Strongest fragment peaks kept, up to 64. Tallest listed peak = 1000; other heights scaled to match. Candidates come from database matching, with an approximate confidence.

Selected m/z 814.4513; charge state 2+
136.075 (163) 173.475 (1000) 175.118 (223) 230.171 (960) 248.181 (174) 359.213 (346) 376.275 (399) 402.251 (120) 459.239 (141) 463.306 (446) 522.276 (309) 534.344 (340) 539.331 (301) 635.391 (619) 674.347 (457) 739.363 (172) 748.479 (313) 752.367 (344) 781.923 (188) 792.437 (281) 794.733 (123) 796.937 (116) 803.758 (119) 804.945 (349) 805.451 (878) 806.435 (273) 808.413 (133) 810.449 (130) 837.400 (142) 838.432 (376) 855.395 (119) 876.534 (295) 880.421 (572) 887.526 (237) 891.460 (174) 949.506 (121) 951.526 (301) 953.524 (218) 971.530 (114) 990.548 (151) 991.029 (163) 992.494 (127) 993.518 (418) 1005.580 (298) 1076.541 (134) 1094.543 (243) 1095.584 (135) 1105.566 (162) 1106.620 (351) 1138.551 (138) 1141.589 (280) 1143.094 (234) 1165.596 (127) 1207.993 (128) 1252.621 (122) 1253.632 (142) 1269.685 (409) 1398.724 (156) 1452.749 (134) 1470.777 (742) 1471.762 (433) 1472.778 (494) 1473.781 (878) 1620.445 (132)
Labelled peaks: 230.17 is whole tag, 805.45 is precursor-H2O++, 635.39 is y4+, 880.42 is b5+, 463.31 is y2+, 993.52 is b6+, 1269.69 is y9+, 376.28 is y1+, 1106.62 is y8+, 359.21 is b1+, 752.37 is b4+, 534.34 is y3+, 748.48 is y5+, 522.28 is b2+, 1005.58 is y7+, 876.53 is y6+, 1094.54 is b7+, 136.08 is Y immonium, 1253.63 is b9+ iso1, 1076.54 is b7-H2O+, 1165.60 is b8+, 1252.62 is b9+
Candidates, best first:
  (+229.16)-EYTEQLTASK(+229.16) (confidence 99%)
Modifications: a TMT 6/10/11-plex tag on the N-terminus and a TMT 6/10/11-plex tag on K10; Formula: C66[13C]8H120N14[15N]2O24; Calculated mass: 1626.8870 Da; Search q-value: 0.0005; Protein: Clathrin heavy chain (CHLRE_02g101400v5, A0A2K3E2B8); Protein positions: 699-708; Order taken from the database: none

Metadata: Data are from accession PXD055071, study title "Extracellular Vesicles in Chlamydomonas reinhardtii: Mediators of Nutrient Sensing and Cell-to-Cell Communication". Taxon: Chlamydomonas reinhardtii. Cells grown in TAP or nitrogen-free TAP under continuous light at 25 °C; extracellular vesicles isolated from culture medium and proteins analysed by LC-MS/MS on an Orbitrap Fusion. Sample conditions: material: extracellular vesicles from culture medium. Proteins were cut into peptides with trypsin. Instrument = Orbitrap Fusion; fragmentation = HCD.